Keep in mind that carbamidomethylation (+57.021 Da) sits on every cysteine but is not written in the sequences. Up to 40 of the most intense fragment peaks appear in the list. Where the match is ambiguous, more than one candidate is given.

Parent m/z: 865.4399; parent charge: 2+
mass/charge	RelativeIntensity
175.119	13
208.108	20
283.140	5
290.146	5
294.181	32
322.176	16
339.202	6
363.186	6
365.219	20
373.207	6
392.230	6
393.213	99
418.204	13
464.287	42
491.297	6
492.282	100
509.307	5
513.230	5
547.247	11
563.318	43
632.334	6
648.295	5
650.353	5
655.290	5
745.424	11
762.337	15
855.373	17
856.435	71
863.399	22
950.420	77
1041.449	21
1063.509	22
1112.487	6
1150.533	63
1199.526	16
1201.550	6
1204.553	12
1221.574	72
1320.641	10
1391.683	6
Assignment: QPIAVASLSTNTEQDR - 0.99
Modifications: none | Molecular formula: C71H120N22O28 | Precursor error: +0.6 ppm | Bond coverage: 12 of 15 | Organism: Homo sapiens | Measured neutral mass: 1728.865 Da
Explained peaks:
y1: 175.119
b2-H2O: 208.108
y2: 290.146
b3-NH3: 322.176
b3: 339.202
b4-H2O: 392.230
b4-NH3: 393.213
y3: 418.204
b5-H2O: 491.297
b5-NH3: 492.282
b5: 509.307
y4: 547.247
b6-NH3: 563.318
y5: 648.295
b7-NH3: 650.353
y6: 762.337
precursor-H2O^2: 856.435
y8: 950.420
y9: 1063.509
y10: 1150.533
y11-NH3: 1204.553
y11: 1221.574
y12: 1320.641
y13: 1391.683

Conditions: The sample is from Homo sapiens. The data were collected using HCD fragmentation.